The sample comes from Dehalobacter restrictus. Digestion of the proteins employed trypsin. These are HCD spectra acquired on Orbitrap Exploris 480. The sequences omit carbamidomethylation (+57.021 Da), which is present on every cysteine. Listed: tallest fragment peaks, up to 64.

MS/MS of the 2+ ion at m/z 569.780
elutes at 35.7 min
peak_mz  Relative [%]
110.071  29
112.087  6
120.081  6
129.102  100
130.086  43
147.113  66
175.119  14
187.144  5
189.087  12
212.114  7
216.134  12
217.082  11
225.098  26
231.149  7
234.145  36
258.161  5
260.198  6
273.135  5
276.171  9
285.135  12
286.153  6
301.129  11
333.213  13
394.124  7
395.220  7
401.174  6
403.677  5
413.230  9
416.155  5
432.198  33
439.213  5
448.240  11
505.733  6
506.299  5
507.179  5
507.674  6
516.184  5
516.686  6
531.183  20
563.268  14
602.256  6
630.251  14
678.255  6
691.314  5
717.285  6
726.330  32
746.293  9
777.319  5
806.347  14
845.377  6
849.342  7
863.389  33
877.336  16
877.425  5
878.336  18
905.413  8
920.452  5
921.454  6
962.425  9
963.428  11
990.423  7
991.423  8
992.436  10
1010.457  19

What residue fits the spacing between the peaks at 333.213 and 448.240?
Delta = 115.027; match: aspartate (D) (residue mass 115.027).

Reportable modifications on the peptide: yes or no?
No, none.

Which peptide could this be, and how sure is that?
1) KFHYDDVSK | 99%

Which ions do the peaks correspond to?
147.11 y1, 234.15 y2, 333.21 y3, 448.24 y4, 563.27 y5, 726.33 y6, 863.39 y7, 432.20 y7++, 1010.46 y8, 505.73 y8++, 276.17 b2, 413.23 b3, 691.31 b5, 806.35 b6, 403.68 b6++, 905.41 b7, 129.10 y1-H2O, 130.09 y1-NH3, 216.13 y2-H2O, 273.14 y5-H2O++, 845.38 y7-H2O, 258.16 b2-H2O, 395.22 b3-H2O, 877.43 a7, 285.14 int. FH, 301.13 int. HY, 394.12 int. YDD, 416.16 int. HYD, 531.18 int. HYDD, 110.07 imm. H, 120.08 imm. F

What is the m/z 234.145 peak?
That's y2 at m/z 234.145, in other words the last 2 residues (SK), charge 1+.

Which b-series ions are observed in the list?
b2, b3, b5, b6 and b7.

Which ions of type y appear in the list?
y1, y2, y3, y4, y5, y6, y7 and y8.